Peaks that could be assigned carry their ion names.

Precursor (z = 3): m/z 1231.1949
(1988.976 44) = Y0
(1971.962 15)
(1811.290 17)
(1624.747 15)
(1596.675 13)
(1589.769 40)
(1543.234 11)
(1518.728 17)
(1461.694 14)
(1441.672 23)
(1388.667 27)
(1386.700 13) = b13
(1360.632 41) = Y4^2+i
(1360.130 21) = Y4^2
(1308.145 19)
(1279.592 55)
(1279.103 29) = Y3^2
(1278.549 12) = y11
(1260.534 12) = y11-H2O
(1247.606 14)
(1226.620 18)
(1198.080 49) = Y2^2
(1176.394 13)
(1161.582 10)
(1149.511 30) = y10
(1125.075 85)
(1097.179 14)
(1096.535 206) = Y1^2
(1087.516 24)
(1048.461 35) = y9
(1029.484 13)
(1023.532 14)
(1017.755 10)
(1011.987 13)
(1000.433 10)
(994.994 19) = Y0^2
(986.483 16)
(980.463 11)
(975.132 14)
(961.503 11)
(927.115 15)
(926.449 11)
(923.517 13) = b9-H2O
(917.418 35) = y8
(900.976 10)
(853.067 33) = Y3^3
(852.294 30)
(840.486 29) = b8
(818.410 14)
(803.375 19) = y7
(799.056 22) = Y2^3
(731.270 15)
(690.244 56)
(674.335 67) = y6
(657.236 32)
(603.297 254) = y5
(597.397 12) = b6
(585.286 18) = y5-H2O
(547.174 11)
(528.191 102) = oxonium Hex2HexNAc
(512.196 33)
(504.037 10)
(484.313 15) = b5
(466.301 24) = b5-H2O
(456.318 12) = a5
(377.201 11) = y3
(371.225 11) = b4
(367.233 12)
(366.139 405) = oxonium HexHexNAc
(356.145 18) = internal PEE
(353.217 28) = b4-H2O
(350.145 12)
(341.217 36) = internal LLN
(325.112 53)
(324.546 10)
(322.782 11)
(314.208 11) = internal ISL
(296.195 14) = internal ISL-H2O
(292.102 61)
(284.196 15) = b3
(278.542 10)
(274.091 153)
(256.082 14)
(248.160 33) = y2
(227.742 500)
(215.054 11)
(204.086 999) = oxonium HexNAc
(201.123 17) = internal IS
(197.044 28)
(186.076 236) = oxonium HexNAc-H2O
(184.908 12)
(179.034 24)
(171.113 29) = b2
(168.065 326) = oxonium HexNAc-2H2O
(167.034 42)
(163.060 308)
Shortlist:
1) AVISLLNETMNEAPEETK with an N-glycan of about 1703 Da, composition not settled [90%]
Measured neutral mass: 3690.563 Da

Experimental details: Cleavage enzyme: trypsin. The experiment used HCD for fragmentation.